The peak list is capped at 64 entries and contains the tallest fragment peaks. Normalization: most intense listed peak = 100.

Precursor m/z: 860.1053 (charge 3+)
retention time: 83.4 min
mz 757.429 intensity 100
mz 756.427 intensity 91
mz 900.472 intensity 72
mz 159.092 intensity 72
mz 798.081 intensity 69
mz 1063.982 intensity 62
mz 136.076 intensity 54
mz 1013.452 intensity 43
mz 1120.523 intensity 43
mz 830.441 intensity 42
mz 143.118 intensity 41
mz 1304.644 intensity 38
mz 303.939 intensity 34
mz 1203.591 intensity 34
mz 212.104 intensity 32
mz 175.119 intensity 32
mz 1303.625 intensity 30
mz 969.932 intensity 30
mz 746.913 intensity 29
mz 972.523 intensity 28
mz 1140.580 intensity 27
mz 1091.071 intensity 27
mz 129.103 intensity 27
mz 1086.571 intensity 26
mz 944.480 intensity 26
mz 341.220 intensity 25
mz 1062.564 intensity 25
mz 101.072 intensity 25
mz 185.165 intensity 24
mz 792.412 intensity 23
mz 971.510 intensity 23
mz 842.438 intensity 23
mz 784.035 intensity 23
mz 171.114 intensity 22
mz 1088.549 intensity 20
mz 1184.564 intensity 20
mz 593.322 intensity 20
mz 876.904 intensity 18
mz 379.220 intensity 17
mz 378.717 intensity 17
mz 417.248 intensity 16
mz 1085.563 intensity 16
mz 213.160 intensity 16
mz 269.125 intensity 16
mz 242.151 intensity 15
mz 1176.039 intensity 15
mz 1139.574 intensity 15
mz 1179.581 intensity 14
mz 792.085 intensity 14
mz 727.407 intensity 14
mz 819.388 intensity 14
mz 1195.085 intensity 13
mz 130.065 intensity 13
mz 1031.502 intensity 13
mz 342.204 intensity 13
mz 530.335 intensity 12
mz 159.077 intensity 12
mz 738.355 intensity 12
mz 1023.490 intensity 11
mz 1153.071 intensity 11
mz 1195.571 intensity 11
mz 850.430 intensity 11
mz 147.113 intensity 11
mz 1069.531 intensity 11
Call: DAPNGPNLPMATVDIKNPEITTNR (good, 90%)
PTMs: none | Precursor error: +3.2 ppm | Bonds covered: 7 of 23 | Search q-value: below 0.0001 | Protein's organism: Mus musculus | Order not shown by the fragments: D1-A2, P3-N4, P6-L8, P9-K16, P18-N23
Peak annotations:
- 159.077: a(2)
- 175.119: y(1)
- 798.081: y(22)^3+
- 830.441: y(7)
- 900.472: y(16)^2+
- 944.480: y(8)
- 1062.564: y(19)^2+
- 1091.071: y(20)^2+
- 1139.574: y(21)-17^2+

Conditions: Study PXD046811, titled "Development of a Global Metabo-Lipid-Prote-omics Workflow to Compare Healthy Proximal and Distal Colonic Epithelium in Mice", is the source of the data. Sample organism: Mus musculus. Conditions of this sample: genotype: wild type; health: healthy. The protease here was trypsin. Fragmentation: HCD; instrument: Q Exactive HF-X.